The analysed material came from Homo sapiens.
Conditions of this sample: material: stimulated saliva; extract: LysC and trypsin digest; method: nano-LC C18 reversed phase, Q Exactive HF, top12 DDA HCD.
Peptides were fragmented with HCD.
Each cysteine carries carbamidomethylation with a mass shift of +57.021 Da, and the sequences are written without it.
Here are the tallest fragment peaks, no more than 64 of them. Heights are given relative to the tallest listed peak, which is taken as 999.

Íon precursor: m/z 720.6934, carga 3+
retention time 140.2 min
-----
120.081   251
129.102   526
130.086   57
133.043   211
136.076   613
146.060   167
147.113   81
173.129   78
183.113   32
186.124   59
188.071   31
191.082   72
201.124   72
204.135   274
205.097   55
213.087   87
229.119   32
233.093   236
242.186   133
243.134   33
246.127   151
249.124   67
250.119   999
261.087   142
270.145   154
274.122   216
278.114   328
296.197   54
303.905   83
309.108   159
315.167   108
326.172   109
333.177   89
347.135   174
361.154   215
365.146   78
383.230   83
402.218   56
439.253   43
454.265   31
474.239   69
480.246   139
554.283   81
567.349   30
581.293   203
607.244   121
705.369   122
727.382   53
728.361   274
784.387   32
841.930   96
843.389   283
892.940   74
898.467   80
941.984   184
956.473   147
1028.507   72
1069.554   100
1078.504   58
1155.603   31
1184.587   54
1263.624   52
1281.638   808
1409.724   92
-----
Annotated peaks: 147.113 = y1 +K, 204.135 = y2 +G, 333.177 = y3 +E, 480.246 = y4 +F, 581.293 = y5 +T, 728.361 = y6 +F, 843.389 = y7 +D, 956.473 = y8 +L, 1069.554 = y9 +L, 1184.587 = y10 +D, 1281.638 = y11 +P, 1409.724 = y12 +K, 705.369 = y12++, 841.930 = y14++ +CL, 898.467 = y15++ +L, 941.984 = y16++ +S, 278.114 = b2 +NY, 365.146 = b3 +S, 129.102 = y1-H2O, 130.086 = y1-NH3, 186.124 = y2-H2O, 315.167 = y3-H2O, 1263.624 = y11-H2O, 261.087 = b2-NH3, 347.135 = b3-H2O, 250.119 = a2, 173.129 = int. SL-CO, 183.113 = int. SL-H2O, 201.124 = int. SL, 213.087 = int. PD, 229.119 = int. DL, 242.186 = int. LK, 246.127 = int. LC-CO, 249.124 = int. FT, 274.122 = int. LC, 326.172 = int. PDL, 361.154 = int. SLC, 402.218 = int. CLK, 439.253 = int. PDLL, 454.265 = int. LKPD, 474.239 = int. SLCL, 554.283 = int. PDLLD, 120.081 = F immonium, 133.043 = C(cam) immonium, 136.076 = Y immonium
Candidate: NYSLCLKPDLLDFTFEGK [secure]
PTMs: only the fixed ones
Molecular formula: C99H150N22O30S
Precursor mass error: -1.2 ppm